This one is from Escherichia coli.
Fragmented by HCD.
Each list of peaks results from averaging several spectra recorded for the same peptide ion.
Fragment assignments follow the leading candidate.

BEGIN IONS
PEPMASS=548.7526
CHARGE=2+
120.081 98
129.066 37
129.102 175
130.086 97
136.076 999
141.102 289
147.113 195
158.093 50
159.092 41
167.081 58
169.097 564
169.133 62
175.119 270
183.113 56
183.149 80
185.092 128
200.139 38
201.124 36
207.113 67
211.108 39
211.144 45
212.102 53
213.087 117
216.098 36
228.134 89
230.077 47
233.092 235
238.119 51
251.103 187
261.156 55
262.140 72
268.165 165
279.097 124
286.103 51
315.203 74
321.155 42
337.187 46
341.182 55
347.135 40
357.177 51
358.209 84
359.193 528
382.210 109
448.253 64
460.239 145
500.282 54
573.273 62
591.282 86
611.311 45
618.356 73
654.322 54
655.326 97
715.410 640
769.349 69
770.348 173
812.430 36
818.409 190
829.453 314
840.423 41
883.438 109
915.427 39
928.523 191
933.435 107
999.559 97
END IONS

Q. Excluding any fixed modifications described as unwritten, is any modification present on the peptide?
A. No, there is none to report.

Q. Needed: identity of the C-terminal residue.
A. It is lysine (K).

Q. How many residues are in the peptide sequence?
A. It has 10 residues.

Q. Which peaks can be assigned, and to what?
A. 147.113 (y1), 262.140 (y2), 359.193 (y3), 460.239 (y4), 591.282 (y5), 818.409 (y8), 933.435 (y9), 279.097 (b2), 129.102 (y1-18), 130.086 (y1-17), 341.182 (y3-18), 573.273 (y5-18), 915.427 (y9-18), 251.103 (a2), 228.134 (int(GGI)), 230.077 (int(DGG)), 136.076 (Imm-Y)

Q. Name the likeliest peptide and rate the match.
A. YDGGIMTPDK
Probability: 0.99

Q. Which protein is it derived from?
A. Probable cyclic di-GMP phosphodiesterase PdeA (pdeA, P23842), residues 528 to 537.

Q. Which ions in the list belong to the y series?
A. y1, y2, y3, y4, y5, y8 and y9.

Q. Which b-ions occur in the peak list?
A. b2.

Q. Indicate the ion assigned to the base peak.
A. The peak at m/z 136.076 is assigned to Imm-Y, which represents the immonium ion of tyrosine.